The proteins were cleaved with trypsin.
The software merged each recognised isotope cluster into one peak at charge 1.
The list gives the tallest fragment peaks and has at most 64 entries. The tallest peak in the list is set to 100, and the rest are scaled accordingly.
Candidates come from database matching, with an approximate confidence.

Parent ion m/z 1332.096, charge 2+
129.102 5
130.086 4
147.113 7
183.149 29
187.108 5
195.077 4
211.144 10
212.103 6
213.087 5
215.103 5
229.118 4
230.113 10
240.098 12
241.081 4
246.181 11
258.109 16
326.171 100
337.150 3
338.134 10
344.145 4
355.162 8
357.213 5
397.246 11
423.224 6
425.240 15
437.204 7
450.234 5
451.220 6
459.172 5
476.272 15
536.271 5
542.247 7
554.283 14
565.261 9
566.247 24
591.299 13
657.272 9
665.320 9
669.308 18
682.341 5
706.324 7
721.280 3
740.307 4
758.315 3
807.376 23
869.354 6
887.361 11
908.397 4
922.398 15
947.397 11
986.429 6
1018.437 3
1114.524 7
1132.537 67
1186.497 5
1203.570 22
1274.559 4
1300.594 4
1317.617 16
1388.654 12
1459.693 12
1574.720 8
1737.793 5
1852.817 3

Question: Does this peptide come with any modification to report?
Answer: No reportable modification.

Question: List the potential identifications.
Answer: QEPIDVEDYDAANAPLDTDDTEVK 0.99

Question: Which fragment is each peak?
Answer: int. PID at 326.171, y10 at 1132.537, int. PI-CO at 183.149, b5-NH3 at 566.247, y7 at 807.376, y11 at 1203.570, int. PIDVED at 669.308, b2 at 258.109, y12 at 1317.617, int. PIDV at 425.240, y4 at 476.272, y8 at 922.398, int. PIDVE at 554.283, y5 at 591.299, y13 at 1388.654, y14 at 1459.693, b2-H2O at 240.098, y2 at 246.181, int. PI at 211.144, a2 at 230.113, b3-NH3 at 338.134, b5-H2O at 565.261, b6-NH3 at 665.320, int. PLDTDD at 657.272, y15 at 1574.720, b3 at 355.162, y10-H2O at 1114.524, y6 at 706.324, y1 at 147.113, int. PLDTD at 542.247, b4-NH3 at 451.220, y16 at 1737.793, int. DV-CO at 187.108, int. DVED at 459.172, y1-H2O at 129.102, b10-H2O at 1186.497, y3-H2O at 357.213, b6 at 682.341, int. DV at 215.103, b4-H2O at 450.234, b2-NH3 at 241.081, int. DVE at 344.145, b8-H2O at 908.397, y1-NH3 at 130.086, y12-NH3 at 1300.594, int. ID at 229.118, b3-H2O at 337.150, y17 at 1852.817

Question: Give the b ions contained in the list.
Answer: b2, b3 and b6.

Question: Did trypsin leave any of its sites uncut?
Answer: None.

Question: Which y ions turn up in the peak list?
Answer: y1, y2, y4, y5, y6, y7, y8, y10, y11, y12, y13, y14, y15, y16 and y17.

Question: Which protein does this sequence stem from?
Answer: SFRICE_010674 (SFRICE_010674, A0A2H1VV49, Spodoptera frugiperda), residues 438 to 461; it is shared, with other genes numbering 1.